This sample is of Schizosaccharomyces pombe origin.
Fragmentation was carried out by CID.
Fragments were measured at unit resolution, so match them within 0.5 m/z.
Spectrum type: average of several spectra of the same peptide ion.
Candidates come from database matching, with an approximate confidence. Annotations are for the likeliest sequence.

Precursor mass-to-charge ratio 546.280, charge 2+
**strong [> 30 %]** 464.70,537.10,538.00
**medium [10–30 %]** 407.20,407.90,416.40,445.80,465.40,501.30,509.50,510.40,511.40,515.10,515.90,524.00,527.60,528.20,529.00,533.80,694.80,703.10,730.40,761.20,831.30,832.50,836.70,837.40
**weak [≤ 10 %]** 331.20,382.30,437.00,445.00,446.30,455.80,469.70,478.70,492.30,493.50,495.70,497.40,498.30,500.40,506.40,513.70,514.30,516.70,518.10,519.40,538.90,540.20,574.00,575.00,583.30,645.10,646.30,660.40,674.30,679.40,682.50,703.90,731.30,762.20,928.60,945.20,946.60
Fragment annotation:
331.20	y3 +ALK
446.30	y4 +D
583.30	y5 +H
730.40	y6 +F
831.30	y7 +T
416.40	y7++
464.70	y8++ +P
761.20	b6
945.20	b8 +AL
537.10	parent-H2O++
731.30	y6 iso1
762.20	b6 iso1
Plausible peptides:
1) YPTFHDALK: 99%
Modifications: none | Bond coverage: 7 of 8 | Organism: Schizosaccharomyces pombe